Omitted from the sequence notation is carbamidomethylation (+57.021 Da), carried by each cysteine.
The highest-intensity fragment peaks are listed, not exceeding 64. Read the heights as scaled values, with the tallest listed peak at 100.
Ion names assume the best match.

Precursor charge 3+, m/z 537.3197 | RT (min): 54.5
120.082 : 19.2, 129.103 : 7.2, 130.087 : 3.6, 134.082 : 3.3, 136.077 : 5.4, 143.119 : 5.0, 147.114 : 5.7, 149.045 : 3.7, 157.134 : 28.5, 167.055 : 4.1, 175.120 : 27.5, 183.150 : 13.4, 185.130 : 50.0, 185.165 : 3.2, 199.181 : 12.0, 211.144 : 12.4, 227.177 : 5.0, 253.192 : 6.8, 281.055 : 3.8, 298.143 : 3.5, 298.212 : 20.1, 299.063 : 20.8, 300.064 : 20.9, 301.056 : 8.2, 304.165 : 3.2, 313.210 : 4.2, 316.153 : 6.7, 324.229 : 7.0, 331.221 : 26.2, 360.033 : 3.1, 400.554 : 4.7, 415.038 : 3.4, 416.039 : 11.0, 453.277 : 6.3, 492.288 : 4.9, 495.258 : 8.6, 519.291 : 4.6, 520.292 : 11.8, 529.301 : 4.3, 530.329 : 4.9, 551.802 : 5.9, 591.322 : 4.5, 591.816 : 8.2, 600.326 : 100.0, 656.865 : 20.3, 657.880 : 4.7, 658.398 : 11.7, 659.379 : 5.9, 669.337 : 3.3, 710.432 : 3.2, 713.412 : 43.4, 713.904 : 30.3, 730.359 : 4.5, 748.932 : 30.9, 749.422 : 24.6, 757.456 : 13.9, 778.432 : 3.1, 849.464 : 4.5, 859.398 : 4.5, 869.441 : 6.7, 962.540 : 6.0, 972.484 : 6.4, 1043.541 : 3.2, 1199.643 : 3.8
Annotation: y1 +R 175.120, y2 +R 331.221, y8²⁺ 495.258, y9²⁺ +L 551.802, y10 +P 1199.643, y10²⁺ 600.326, y11²⁺ +L 656.865, y12²⁺ +L 713.412, y13²⁺ +A 748.932, b2 +IA 185.130, b3 +L 298.212, y2-H2O 313.210, y6-NH3 730.359, y7-NH3 859.398, y8-NH3 972.484, y10-H2O²⁺ 591.322, y10-NH3²⁺ 591.816, a2 157.134, int. LP-CO 183.150, int. LL-CO 199.181, int. LP 211.144, int. LL 227.177, int. LLP 324.229, int. PLLQ(deam) 453.277
Peptide call: IALLPLLQ(deam)AETDRR
Est. probability: 95%
Elemental formula: C71H124N20O22
Precursor error: +10.8 ppm
Intensity explained: 60%
Cleavages seen: 8 of 13
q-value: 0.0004
Residues the ladder does not order: L7-D12

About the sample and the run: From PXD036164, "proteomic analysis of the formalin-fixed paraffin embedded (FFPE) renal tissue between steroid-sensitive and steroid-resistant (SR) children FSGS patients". The sample under study is from Homo sapiens. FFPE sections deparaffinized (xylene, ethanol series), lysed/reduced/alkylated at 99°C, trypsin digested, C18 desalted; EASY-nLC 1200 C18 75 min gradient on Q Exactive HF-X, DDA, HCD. Sample conditions: material: kidney biopsy, formalin-fixed paraffin-embedded; clinical group: focal segmental glomerulosclerosis (children). The proteins were cleaved with trypsin. Fragmentation technique: HCD.